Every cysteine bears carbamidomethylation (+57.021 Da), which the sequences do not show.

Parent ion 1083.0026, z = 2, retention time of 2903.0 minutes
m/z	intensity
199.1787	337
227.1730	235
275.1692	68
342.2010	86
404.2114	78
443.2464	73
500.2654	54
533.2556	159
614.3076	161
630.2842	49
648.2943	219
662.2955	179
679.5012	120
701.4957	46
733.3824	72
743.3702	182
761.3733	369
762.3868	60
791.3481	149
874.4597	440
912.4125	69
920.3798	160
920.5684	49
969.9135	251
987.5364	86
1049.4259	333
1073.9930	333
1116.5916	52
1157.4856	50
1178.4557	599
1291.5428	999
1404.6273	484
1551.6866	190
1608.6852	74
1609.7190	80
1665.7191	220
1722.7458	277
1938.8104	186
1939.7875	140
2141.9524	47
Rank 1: IIDTGGGFILEEEEEEEQK [0.99]
PTMs: none; Chemical formula: C93H145N21O38; Mass error: -7.1 ppm; Share of listed intensity explained: 89%; Cleavages seen: 16 of 18; Organism: Homo sapiens; Measured neutral mass: 2163.991 Da; Residues the ladder does not order: Q18-K19
Fragment annotation:
199.1787	337	a2+
227.1730	235	b2+
275.1692	68	y2+
342.2010	86	b3+
404.2114	78	y3+
443.2464	73	b4+
500.2654	54	b5+
533.2556	159	y4+
614.3076	161	b7+
630.2842	49	?
648.2943	219	?
662.2955	179	y5+
679.5012	120	?
701.4957	46	?
733.3824	72	a8+
743.3702	182	b8-H2O+
761.3733	369	b8+
762.3868	60	?
791.3481	149	y6+
874.4597	440	b9+
912.4125	69	y16++
920.3798	160	y7+
920.5684	49	?
969.9135	251	y17++
987.5364	86	b10+
1049.4259	333	y8+
1073.9930	333	parent-H2O++
1116.5916	52	b11+
1157.4856	50	?
1178.4557	599	y9+
1291.5428	999	y10+
1404.6273	484	y11+
1551.6866	190	y12+
1608.6852	74	y13+
1609.7190	80	?
1665.7191	220	y14+
1722.7458	277	y15+
1938.8104	186	y17+
1939.7875	140	?
2141.9524	47	?

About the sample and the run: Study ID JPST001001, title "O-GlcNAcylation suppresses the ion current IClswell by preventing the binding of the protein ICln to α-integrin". The biological source of the sample is Homo sapiens. Proteins were proteolysed with trypsin. What were the spectra measured on? Q Exactive.